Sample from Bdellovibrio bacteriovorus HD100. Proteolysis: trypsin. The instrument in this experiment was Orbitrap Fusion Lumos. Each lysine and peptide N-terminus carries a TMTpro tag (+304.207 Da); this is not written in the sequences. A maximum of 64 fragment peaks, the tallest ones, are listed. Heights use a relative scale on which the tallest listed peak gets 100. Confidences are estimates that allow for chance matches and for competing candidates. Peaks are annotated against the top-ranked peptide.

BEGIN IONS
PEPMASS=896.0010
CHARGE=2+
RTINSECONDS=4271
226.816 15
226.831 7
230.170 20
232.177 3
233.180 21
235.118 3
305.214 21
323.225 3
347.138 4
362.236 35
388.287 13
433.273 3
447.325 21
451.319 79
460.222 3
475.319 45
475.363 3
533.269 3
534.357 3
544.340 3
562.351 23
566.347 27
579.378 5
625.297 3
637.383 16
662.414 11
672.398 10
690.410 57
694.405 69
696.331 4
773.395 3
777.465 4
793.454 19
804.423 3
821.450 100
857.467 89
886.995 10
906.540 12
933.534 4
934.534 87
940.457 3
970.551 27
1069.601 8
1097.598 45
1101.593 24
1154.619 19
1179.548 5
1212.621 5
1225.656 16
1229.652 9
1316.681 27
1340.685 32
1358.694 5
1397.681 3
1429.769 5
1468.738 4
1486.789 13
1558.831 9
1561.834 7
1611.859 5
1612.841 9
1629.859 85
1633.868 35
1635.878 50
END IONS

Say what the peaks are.
451.319  y1 +K
566.347  y2 +D
637.383  y3 +A
694.405  y4 +G
857.467  y5 +Y
970.551  y6 +I
1101.593  y7 +M
1229.652  y8 +Q
1316.681  y9 +S
1429.769  y10 +I
362.236  b1 +G
475.319  b2 +I
562.351  b3 +S
690.410  b4 +Q
821.450  b5 +M
934.534  b6 +I
1097.598  b7 +Y
1154.619  b8 +G
1225.656  b9 +A
1340.685  b10 +D
1212.621  y8-17
544.340  b3-18
672.398  b4-18
804.423  b5-17
447.325  a2
534.357  a3
662.414  a4
793.454  a5
906.540  a6
1069.601  a7
886.995  p-18(2+)
347.138  internal SQM
460.222  internal ISQM
305.214  cleaved tag

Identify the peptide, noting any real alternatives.
1. GISQMIYGADK: 0.99

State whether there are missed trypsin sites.
Zero.